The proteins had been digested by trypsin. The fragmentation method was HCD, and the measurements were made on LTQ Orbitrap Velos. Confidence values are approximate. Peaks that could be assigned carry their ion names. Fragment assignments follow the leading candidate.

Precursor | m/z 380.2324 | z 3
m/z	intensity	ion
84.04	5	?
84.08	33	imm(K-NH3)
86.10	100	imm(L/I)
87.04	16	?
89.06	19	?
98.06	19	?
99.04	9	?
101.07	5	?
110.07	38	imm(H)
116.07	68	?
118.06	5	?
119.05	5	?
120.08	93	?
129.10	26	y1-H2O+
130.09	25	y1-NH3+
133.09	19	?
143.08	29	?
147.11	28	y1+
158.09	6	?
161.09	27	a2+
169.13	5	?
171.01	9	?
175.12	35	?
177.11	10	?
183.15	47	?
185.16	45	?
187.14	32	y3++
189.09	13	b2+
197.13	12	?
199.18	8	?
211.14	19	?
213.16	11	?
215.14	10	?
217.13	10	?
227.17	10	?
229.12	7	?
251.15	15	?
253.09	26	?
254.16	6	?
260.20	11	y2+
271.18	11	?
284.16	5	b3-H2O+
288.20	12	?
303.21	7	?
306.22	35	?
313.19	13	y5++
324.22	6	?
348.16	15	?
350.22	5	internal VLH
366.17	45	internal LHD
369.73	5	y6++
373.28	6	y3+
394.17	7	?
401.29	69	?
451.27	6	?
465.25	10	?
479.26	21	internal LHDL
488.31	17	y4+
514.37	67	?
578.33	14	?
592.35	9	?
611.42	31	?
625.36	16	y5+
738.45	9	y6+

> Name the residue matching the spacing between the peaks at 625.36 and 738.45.
The spacing comes out at 113.09. That corresponds to leucine or isoleucine (L/I), residue mass 113.08.

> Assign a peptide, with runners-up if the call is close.
STLVLHDLLK (99%)

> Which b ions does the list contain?
b2.

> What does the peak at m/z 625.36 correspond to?
The ion y5+ accounts for m/z 625.36: the last 5 residues (HDLLK), charge 1+.